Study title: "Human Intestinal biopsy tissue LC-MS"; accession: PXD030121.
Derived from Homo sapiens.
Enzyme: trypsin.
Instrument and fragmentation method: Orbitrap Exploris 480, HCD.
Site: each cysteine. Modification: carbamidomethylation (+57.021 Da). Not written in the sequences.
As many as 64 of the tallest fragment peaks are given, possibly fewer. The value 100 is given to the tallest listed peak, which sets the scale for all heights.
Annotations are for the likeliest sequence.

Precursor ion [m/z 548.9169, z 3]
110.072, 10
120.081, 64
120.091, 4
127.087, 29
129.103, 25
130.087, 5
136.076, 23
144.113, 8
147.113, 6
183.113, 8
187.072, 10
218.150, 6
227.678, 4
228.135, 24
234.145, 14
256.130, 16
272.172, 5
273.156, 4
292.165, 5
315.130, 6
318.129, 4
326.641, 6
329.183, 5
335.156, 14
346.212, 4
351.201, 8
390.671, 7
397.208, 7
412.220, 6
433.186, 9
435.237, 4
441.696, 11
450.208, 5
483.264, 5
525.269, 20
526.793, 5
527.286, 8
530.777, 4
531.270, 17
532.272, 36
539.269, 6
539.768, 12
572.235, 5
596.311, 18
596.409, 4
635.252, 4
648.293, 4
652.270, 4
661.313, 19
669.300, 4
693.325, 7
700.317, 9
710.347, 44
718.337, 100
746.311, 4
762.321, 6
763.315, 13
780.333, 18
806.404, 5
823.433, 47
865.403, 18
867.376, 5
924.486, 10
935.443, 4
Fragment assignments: {"147.113": "y1 +K", "218.150": "y2 +A", "346.212": "y3 +Q", "532.272": "y5 +GE", "661.313": "y6 +E", "718.337": "y7 +G", "865.403": "y8 +F", "292.165": "b2 +YK", "652.270": "b5 +DMN", "326.641": "b5^2", "780.333": "b6 +Q", "390.671": "b6^2", "129.103": "y1-H2O", "130.087": "y1-NH3", "329.183": "y3-NH3", "635.252": "b5-NH3", "318.129": "b5-NH3^2", "762.321": "b6-H2O", "763.315": "b6-NH3", "187.072": "GE internal", "315.130": "GEQ internal", "120.081": "F immonium", "136.076": "Y immonium"}
Best hit: YKDMNQFGEGEQAK
Posterior probability: 99%
Molecular formula: C70H105N19O25S
Mass error: +2.4 ppm
Intensity explained: 47%
Cleavages seen: 9 of 13
Protein: Vigilin (HDLBP, Q00341)
Position in protein: 89-102
Organism: Homo sapiens
Observed mass: 1643.729 Da
Residues whose order the peaks leave open: Y1-K2, D3-N5, G10-E11